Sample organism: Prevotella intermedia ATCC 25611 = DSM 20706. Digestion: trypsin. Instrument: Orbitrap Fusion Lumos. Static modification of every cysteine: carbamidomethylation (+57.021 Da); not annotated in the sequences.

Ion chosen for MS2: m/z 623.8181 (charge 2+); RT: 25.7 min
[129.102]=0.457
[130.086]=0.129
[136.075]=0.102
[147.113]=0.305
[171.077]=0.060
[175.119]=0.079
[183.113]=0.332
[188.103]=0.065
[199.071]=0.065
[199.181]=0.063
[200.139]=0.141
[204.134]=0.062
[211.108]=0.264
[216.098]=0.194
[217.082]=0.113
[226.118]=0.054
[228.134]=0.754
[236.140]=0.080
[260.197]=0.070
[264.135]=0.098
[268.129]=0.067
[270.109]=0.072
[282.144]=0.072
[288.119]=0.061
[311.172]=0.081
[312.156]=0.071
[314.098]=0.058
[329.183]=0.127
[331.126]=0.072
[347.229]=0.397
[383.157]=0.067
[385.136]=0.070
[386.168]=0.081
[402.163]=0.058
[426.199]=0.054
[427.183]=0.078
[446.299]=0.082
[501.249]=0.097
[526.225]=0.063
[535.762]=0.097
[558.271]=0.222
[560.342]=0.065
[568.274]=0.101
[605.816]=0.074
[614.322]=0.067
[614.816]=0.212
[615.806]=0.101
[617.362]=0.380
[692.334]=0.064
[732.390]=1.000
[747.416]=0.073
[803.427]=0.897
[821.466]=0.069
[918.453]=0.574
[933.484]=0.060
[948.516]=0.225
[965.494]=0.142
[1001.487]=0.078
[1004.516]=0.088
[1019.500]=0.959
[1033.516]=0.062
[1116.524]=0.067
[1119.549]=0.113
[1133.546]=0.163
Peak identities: 129.102 [y(1)-H2O], 130.086 [y(1)-NH3], 147.113 [y(1)], 188.103 [int NT-CO], 199.071 [int TD-H2O], 200.139 [a(2)], 211.108 [b(2)-NH3], 216.098 [int NT], 217.082 [int TD], 228.134 [b(2)], 260.197 [y(2)], 270.109 [int TDA-H2O], 288.119 [int TDA], 311.172 [b(3)-H2O], 312.156 [b(3)-NH3], 329.183 [b(3)], 331.126 [int NTD], 347.229 [y(3)], 386.168 [int N[+0.9840]GNV], 402.163 [int NTDA], 426.199 [b(4)-H2O], 427.183 [b(4)-NH3], 446.299 [y(4)], 501.249 [y(10)-H2O++], 558.271 [y(11)-H2O++], 560.342 [y(5)], 614.816 [precursor-H2O++], 617.362 [y(6)], 732.390 [y(7)], 803.427 [y(8)], 918.453 [y(9)], 1001.487 [y(10)-H2O], 1019.500 [y(10)], 1116.524 [y(11)-NH3], 1133.546 [y(11)]
Rank 1: LNTDAN[+0.9840]GNVSIK [99%]
Modifications: deamidation on N6
Elemental formula: C51H87N15O21
Precursor error: +1.2 ppm
Matched intensity: 76%
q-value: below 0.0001
Stretches of unproven order: none